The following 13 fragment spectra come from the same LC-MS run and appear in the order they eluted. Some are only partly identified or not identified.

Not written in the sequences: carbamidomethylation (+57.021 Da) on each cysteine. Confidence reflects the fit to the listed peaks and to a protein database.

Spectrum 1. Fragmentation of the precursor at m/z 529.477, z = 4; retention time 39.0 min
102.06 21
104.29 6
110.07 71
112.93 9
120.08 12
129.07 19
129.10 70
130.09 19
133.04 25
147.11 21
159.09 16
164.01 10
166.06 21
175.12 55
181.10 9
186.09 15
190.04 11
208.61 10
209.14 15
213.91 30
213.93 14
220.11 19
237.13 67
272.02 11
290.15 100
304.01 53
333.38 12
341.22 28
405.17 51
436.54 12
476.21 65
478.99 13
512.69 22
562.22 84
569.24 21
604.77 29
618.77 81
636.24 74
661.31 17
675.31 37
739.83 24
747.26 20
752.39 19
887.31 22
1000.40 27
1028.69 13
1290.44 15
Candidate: unassigned
Observed mass: 2113.879 Da

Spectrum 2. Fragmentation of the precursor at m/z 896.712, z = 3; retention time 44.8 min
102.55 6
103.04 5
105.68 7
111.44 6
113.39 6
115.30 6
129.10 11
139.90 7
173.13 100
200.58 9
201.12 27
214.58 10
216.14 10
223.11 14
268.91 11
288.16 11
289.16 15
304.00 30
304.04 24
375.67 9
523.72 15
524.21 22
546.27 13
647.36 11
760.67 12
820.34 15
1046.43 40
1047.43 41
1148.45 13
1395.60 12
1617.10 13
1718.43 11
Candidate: no peptide assigned
Observed mass: 2687.114 Da

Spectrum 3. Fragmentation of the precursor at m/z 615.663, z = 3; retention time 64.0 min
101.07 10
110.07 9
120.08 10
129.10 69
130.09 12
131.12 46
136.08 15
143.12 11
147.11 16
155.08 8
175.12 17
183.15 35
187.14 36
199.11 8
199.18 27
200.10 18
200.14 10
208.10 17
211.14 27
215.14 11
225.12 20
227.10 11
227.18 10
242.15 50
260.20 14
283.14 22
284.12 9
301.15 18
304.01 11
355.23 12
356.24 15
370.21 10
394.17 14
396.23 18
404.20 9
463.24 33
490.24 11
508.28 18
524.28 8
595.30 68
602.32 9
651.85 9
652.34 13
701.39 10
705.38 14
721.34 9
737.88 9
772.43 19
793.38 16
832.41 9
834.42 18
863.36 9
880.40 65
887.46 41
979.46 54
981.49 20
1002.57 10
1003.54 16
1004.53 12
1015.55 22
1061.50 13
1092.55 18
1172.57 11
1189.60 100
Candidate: no confident match
Observed mass: 1843.967 Da

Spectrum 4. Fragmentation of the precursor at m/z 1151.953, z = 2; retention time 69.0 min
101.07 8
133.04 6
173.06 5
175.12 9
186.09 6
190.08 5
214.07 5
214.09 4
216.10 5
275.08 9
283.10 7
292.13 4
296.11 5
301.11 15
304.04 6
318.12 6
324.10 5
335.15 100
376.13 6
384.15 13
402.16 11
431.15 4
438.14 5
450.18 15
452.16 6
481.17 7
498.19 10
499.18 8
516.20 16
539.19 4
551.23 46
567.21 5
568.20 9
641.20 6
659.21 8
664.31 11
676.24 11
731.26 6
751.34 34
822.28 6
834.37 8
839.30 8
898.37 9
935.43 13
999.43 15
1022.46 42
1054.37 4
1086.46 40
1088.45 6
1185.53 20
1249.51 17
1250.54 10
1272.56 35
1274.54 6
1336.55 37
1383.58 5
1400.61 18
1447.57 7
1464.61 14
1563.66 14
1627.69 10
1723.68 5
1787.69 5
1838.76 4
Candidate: no peptide assigned
Observed mass: 2301.891 Da

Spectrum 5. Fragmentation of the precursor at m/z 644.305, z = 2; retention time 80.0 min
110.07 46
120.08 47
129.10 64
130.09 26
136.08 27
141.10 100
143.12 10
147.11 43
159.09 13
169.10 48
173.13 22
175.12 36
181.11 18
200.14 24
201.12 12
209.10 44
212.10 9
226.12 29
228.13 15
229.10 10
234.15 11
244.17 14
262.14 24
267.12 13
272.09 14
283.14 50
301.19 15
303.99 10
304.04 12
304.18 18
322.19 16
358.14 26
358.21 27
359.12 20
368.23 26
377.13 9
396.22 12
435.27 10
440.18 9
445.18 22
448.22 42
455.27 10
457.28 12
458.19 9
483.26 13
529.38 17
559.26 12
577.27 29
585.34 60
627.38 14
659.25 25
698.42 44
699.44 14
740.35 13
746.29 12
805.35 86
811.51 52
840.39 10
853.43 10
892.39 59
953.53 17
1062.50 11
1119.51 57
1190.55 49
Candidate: unidentified
Observed mass: 1286.595 Da
Seems to contain ions of: SSDSVLLGAVGGPK (2+), giving y1+ (147.11), y2+ (244.17), y3+ (301.19), y4+ (358.21), b4+ (377.13), y5+ (457.28), y7+ (585.34), y8+ (698.42), y9+ (811.51)

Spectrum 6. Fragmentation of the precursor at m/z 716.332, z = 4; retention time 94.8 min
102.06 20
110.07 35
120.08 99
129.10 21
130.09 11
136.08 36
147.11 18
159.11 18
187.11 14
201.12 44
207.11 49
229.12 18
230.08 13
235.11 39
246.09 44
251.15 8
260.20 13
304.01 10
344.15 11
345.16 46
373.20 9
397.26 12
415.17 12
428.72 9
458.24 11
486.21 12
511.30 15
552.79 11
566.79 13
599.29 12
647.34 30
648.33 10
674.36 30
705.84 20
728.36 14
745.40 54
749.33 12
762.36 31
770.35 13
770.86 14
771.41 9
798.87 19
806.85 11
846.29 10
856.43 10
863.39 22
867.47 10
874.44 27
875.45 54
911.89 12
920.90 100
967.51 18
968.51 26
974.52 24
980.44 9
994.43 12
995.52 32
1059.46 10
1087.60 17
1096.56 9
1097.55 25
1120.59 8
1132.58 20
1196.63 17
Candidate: unassigned
Observed mass: 2861.299 Da

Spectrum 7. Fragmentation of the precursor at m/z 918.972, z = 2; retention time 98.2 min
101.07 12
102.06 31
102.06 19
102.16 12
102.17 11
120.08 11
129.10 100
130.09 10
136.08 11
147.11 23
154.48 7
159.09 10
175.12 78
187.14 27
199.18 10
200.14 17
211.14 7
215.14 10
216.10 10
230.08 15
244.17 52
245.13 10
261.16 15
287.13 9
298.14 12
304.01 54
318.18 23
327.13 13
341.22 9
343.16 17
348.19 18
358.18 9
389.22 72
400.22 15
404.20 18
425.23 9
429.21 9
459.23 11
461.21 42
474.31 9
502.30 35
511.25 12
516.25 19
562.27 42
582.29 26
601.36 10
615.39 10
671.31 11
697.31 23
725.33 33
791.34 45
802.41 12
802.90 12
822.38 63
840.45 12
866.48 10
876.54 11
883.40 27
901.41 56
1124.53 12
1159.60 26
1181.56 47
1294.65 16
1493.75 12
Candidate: none found
Observed mass: 1835.929 Da

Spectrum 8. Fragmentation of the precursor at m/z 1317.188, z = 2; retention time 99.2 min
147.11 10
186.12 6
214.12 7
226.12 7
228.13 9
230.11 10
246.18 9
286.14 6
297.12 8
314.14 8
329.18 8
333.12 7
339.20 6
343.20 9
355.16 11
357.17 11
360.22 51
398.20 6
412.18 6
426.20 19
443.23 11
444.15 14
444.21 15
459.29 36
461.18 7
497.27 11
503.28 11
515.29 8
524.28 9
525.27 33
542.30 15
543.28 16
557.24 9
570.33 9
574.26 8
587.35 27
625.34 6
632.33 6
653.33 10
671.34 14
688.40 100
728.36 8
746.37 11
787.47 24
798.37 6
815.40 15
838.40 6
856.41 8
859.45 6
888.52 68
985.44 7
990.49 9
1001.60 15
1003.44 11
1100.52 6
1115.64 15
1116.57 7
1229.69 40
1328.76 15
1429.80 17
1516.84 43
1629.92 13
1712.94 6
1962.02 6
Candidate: unassigned
Observed mass: 2632.361 Da

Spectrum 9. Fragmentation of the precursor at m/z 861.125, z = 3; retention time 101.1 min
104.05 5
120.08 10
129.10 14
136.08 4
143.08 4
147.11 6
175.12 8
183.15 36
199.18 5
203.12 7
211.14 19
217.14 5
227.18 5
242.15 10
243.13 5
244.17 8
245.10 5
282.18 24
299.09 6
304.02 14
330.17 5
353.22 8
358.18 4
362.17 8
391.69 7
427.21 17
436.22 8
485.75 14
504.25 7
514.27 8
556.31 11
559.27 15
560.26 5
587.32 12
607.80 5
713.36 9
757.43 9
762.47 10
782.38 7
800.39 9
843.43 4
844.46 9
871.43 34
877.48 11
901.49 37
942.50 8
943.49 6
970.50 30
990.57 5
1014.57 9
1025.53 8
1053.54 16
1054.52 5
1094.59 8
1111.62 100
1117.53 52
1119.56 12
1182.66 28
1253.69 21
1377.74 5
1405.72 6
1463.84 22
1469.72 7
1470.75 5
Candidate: no reliable match
Observed mass: 2580.353 Da

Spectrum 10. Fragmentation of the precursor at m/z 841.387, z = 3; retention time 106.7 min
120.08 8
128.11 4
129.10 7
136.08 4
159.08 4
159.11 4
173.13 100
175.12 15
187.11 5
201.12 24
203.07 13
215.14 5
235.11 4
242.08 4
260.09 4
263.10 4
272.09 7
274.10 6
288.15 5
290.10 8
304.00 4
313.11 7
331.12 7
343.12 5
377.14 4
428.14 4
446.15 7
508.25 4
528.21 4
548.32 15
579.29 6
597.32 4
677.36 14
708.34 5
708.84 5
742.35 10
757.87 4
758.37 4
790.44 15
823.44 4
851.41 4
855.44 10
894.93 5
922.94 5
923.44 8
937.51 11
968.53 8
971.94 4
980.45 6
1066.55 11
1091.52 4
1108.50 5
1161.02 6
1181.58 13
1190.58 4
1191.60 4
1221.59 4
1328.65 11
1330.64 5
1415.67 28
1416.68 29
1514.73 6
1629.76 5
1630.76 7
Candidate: unknown
Observed mass: 2521.139 Da

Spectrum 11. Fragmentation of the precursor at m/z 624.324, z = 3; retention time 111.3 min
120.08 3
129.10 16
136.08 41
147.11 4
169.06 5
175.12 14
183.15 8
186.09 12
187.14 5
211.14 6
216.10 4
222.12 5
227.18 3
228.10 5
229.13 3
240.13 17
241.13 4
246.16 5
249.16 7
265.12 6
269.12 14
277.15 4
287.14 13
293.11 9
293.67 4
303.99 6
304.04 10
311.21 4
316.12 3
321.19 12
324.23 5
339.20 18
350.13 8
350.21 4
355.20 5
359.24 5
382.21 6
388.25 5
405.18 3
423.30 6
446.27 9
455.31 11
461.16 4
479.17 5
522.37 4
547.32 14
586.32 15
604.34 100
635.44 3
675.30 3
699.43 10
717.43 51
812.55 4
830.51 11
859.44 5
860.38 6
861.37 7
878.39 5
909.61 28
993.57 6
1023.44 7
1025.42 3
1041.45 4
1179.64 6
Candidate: not identified
Observed mass: 1869.950 Da

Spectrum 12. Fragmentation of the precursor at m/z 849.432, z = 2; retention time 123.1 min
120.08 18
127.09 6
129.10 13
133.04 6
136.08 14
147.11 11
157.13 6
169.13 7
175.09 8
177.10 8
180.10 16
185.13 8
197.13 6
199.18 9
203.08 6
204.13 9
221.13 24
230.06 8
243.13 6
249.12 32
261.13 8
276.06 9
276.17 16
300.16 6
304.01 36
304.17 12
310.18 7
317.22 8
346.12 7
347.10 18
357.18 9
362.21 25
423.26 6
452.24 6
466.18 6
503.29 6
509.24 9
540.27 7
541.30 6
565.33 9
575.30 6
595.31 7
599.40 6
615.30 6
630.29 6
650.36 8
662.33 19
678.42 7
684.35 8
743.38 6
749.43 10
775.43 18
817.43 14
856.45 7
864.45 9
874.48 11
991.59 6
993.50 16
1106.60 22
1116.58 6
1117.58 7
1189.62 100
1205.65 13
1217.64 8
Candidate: CNAFVDVDVIAALYK
Confidence: highly likely, 90%
Protein: Polyphosphate kinase (ppk, A0AAI8MNP2)
Observed mass: 1696.849 Da
Order not fixed by the main ion series: C1-A3, F4-V5, V7-V9
Explained peaks:
120.08 18 immonium F
127.09 6 ?
129.10 13 y1-H2O+
133.04 6 a1+
136.08 14 immonium Y
147.11 11 y1+
157.13 6 ?
169.13 7 ?
175.09 8 ?
177.10 8 ?
180.10 16 ?
185.13 8 ?
197.13 6 ?
199.18 9 ?
203.08 6 ?
204.13 9 ?
221.13 24 ?
230.06 8 ?
243.13 6 ?
249.12 32 ?
261.13 8 ?
276.06 9 ?
276.17 16 ?
300.16 6 ?
304.01 36 ?
304.17 12 ?
310.18 7 y2+
317.22 8 ?
346.12 7 b3+
347.10 18 ?
357.18 9 ?
362.21 25 ?
423.26 6 y3+
452.24 6 ?
466.18 6 ?
503.29 6 ?
509.24 9 ?
540.27 7 ?
541.30 6 ?
565.33 9 y5+
575.30 6 ?
595.31 7 ?
599.40 6 ?
615.30 6 ?
630.29 6 ?
650.36 8 ?
662.33 19 ?
678.42 7 y6+
684.35 8 ?
743.38 6 ?
749.43 10 ?
775.43 18 ?
817.43 14 ?
856.45 7 ?
864.45 9 ?
874.48 11 ?
991.59 6 y9+
993.50 16 ?
1106.60 22 y10+
1116.58 6 ?
1117.58 7 ?
1189.62 100 ?
1205.65 13 ?
1217.64 8 ?

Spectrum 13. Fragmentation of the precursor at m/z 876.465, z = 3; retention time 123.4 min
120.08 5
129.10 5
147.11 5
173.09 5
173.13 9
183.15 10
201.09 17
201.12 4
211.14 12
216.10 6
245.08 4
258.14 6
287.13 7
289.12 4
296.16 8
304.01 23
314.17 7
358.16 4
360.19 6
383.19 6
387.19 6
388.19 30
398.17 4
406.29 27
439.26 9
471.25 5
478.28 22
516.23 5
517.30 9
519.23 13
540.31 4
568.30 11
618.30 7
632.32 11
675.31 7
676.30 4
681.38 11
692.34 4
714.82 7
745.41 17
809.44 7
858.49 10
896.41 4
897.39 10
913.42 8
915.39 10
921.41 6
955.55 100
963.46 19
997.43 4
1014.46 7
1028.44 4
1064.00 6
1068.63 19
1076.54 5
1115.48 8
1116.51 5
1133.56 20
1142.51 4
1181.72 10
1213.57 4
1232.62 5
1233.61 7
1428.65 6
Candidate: unassigned
Observed mass: 2626.373 Da

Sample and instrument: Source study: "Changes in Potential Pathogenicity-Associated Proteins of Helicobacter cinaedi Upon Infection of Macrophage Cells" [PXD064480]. organism=Helicobacter cinaedi CCUG 18818 = ATCC BAA-847. Sample conditions: strain: ATCC BAA-847. Cleaved with trypsin. Instrument = Q Exactive HF.